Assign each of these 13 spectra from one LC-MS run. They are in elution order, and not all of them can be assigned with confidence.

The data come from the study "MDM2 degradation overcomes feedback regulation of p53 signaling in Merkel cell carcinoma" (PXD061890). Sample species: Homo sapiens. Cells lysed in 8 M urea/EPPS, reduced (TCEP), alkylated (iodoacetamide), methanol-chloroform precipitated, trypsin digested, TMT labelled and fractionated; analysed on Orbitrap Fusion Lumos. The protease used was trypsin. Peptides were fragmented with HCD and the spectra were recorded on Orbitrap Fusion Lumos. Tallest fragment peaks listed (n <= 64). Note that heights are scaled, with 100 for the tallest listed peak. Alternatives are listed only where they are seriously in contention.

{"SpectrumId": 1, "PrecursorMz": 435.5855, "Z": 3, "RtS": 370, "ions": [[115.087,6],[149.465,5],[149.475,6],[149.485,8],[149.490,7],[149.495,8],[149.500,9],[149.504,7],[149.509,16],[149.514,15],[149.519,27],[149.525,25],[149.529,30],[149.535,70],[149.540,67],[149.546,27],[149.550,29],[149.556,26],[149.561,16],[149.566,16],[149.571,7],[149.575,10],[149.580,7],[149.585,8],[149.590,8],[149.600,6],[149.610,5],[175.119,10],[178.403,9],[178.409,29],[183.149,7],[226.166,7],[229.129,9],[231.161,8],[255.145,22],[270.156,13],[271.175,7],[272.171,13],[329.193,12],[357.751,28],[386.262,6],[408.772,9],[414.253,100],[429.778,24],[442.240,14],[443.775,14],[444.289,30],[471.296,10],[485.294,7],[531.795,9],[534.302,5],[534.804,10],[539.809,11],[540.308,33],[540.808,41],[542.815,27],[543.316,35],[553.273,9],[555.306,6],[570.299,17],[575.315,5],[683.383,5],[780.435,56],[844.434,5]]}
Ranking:
  (tmtpro)-RPLQSM(ox)PR (0.50)
Fragment ions: precursor-CH4SO+++ (414.253), y(7)-CH4SO (780.435), y(2)-NH3 (255.145), y(5)-CH4SO (570.299), b(5)++ (443.775), y(4)-CH4SO (442.240), y(2) (272.171), y(1) (175.119), b(1)++ (231.161), b(2)-NH3++ (271.175), y(7) (844.434), y(6)-CH4SO (683.383)

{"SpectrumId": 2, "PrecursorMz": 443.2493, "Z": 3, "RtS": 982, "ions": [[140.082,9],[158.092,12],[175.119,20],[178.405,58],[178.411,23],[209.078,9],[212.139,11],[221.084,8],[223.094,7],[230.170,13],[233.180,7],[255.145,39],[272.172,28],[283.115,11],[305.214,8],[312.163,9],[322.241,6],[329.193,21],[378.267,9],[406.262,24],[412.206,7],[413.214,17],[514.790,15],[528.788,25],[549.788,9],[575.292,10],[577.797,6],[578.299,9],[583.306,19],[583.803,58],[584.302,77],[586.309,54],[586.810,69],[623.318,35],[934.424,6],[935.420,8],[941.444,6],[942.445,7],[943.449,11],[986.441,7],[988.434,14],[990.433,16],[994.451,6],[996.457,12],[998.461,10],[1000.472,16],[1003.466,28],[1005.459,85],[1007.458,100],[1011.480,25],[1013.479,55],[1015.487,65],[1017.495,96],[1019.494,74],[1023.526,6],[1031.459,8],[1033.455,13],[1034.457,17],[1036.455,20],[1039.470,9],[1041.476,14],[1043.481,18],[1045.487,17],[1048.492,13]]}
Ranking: no peptide assigned

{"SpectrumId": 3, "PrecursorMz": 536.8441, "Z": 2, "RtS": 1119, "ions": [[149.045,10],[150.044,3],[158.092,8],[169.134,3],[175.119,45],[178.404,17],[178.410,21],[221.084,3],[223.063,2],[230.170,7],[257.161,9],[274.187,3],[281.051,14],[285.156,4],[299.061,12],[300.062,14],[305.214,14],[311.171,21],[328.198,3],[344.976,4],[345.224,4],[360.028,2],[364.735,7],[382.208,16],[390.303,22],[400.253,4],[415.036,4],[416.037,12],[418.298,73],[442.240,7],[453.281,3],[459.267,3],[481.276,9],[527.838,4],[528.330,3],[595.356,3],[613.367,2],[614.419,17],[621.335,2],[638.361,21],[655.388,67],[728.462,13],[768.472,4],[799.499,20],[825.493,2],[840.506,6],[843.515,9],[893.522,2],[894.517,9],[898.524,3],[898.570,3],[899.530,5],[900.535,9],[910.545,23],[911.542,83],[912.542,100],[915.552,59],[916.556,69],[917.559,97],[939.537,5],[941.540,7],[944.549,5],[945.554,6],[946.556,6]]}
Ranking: unassigned

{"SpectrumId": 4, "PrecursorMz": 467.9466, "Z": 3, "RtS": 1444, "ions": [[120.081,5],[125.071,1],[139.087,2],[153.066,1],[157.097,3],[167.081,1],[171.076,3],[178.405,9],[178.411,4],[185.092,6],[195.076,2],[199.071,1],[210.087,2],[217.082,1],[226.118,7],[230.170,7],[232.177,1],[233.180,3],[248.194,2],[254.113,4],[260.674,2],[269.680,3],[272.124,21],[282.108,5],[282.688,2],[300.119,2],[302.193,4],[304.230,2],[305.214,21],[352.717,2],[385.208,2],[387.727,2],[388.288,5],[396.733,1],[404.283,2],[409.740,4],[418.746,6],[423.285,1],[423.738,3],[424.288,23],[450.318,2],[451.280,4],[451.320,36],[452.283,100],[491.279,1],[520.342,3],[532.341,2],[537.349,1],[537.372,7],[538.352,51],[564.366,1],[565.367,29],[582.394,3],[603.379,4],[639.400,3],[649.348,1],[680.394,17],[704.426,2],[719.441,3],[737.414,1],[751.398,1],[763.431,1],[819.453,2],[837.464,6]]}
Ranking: no confident match

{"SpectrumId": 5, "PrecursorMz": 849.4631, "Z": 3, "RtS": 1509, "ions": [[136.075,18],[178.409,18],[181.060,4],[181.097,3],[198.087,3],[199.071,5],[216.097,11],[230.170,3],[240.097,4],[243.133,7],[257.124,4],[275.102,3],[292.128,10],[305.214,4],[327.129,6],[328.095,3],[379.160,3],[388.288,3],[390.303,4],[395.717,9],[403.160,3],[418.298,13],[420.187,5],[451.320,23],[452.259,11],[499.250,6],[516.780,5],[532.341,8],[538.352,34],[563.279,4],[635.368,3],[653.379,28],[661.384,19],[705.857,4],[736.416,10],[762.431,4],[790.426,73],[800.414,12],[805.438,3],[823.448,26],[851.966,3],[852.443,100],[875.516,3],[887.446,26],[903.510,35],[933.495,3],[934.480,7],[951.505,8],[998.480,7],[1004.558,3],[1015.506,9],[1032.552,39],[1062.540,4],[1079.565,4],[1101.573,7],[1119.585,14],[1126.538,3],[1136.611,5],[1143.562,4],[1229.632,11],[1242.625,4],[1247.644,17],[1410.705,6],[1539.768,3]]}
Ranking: none found

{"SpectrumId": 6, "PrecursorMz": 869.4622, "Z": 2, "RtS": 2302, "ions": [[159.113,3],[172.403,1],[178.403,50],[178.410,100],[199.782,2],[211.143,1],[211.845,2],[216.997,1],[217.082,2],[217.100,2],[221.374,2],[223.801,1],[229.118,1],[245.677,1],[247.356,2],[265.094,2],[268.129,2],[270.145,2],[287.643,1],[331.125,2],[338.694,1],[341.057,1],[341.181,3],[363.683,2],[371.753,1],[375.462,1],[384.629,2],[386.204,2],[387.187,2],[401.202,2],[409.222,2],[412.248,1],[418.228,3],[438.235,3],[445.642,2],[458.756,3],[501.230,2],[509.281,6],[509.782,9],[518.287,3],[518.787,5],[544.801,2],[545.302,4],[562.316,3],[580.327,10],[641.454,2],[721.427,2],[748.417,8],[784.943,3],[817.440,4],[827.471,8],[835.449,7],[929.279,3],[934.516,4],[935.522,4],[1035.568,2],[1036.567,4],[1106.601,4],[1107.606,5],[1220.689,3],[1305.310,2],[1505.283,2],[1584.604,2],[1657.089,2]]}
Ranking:
  (tmtpro)-SSTPASVTAIDTNGL (0.85)
Modified residues: a TMTpro tag on the N-terminus | Error: -1.1 ppm
Fragment ions: b(3) (580.327), b(5) (748.417), b(6) (835.449), b(9) isotope (1107.606), b(9) (1106.601), b(6)-H2O (817.440), b(7) isotope (935.522), b(7) (934.516), b(3)-H2O (562.316), b(8) (1035.568), y(5)-H2O (501.230), y(4)-H2O (386.204), y(4)-NH3 (387.187)

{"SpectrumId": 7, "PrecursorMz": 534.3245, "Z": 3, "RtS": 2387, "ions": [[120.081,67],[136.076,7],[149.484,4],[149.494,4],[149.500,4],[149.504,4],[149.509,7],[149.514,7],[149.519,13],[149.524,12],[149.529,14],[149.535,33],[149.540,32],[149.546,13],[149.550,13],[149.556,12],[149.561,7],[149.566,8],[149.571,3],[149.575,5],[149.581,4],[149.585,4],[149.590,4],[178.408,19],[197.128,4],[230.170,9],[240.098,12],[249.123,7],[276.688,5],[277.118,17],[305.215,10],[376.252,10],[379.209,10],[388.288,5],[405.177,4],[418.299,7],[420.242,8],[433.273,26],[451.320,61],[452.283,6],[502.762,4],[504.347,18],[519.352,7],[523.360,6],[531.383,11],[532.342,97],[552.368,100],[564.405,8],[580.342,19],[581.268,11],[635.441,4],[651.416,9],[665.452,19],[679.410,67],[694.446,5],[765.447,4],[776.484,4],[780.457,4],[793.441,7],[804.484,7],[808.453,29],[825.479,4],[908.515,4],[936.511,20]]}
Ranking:
  (tmtpro)-AGVFEQITK(tmtpro) (0.98)
Modified residues: a TMTpro tag on the N-terminus and a TMTpro tag on K9 | Error: +2.2 ppm
Fragment ions: y(2) (552.368), b(3) (532.342), b(4) (679.410), immonium F (120.081), y(1) (451.320), b(5) (808.453), b(2) (433.273), b(6) (936.511), y(3) (665.452), a(3) (504.347), internal FE (277.118), intact tag (305.215), b(1) (376.252), a(4) (651.416), internal FE-CO (249.123), y(2)++ (276.688), y(4)-NH3 (776.484), a(5) (780.457), a(6) (908.515), internal FEQ (405.177)

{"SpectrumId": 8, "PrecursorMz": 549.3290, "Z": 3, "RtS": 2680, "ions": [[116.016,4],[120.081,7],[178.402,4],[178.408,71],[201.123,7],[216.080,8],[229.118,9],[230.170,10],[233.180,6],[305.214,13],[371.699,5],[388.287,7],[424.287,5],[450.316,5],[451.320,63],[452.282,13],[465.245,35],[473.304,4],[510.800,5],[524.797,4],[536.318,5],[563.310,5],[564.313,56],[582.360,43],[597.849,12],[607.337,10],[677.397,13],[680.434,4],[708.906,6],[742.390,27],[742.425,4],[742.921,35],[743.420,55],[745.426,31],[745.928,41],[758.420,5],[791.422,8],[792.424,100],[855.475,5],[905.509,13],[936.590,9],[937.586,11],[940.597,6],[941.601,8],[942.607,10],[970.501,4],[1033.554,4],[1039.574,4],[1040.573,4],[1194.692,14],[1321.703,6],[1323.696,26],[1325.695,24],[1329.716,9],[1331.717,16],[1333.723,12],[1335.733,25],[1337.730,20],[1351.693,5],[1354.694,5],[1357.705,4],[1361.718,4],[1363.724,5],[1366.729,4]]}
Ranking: unidentified
Some peaks fit a peptide that may have been co-isolated: (tmtpro)-C(cam)VIDIC(cam)MK(tmtpro) [z=3] - y(1) (451.320), b(2) (564.313), y(2) (582.360), b(3) (677.397), y(3) (742.390), b(4) (792.424), y(4) (855.475), b(5) (905.509), y(5) (970.501)

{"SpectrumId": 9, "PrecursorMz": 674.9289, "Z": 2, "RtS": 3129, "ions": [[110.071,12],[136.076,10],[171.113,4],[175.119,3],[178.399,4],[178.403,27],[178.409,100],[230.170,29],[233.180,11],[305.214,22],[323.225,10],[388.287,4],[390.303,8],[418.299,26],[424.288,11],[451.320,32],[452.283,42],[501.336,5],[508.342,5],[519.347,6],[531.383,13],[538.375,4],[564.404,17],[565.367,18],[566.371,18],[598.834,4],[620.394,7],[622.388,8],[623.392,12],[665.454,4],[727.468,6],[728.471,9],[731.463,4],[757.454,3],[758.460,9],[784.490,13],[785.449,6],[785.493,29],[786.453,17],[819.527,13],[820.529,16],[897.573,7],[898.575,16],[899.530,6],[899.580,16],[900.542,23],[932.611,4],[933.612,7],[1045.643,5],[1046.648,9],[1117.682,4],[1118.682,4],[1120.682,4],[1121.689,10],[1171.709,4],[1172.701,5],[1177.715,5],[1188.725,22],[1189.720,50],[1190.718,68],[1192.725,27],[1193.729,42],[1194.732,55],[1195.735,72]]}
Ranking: not identified

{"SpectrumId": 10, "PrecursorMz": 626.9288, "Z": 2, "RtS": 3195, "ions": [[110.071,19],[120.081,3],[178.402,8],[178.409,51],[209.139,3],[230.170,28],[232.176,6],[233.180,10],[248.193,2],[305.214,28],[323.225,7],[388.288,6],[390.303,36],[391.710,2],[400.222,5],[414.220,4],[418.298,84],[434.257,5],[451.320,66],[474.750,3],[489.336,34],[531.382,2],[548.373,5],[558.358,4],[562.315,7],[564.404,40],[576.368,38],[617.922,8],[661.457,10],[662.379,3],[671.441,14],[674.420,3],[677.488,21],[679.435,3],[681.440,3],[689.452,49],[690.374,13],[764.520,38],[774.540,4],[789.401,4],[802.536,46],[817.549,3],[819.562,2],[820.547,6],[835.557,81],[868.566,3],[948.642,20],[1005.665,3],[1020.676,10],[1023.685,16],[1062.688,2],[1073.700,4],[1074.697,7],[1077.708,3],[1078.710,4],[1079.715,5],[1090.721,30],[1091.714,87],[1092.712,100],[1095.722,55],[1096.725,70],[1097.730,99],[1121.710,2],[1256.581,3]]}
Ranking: unknown

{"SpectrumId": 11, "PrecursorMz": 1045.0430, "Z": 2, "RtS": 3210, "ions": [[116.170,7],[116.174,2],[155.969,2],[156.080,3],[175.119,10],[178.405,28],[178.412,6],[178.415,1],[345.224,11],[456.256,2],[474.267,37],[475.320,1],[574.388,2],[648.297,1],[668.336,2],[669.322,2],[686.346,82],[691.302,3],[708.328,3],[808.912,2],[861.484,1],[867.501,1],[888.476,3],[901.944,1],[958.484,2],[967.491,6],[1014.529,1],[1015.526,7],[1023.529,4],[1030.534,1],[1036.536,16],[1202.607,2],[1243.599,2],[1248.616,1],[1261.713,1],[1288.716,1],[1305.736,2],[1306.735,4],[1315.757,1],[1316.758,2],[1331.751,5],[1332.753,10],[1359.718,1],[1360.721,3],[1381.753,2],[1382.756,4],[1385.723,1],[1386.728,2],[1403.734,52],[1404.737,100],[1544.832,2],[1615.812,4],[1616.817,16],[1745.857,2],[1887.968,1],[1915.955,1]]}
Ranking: unidentified

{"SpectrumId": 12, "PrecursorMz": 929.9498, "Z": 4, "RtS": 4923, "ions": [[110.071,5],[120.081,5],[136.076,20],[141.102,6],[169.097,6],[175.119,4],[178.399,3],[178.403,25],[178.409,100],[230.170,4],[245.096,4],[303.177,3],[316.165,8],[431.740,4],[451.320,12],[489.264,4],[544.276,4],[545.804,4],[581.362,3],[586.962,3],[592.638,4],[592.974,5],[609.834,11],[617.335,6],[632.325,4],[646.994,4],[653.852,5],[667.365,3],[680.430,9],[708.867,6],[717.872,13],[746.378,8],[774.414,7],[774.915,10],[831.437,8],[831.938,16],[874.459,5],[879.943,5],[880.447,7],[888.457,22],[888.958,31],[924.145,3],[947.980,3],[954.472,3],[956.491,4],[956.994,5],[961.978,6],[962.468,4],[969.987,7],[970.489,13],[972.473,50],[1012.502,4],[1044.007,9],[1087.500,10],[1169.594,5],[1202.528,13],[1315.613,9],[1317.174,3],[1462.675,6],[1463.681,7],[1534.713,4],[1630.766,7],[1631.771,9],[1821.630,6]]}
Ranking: none found

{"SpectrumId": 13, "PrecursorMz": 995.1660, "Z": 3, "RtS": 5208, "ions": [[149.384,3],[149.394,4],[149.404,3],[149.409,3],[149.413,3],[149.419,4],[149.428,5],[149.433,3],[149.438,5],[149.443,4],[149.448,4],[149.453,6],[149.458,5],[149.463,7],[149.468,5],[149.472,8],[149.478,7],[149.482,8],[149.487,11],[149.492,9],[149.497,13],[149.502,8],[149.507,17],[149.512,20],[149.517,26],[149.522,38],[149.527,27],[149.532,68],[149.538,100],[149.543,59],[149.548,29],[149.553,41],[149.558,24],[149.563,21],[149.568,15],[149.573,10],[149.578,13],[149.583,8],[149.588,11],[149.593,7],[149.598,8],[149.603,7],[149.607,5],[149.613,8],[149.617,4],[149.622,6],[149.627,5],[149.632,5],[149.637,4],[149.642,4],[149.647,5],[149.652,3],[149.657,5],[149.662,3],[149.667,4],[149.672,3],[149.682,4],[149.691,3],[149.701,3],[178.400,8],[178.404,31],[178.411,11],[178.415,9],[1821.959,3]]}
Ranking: unidentified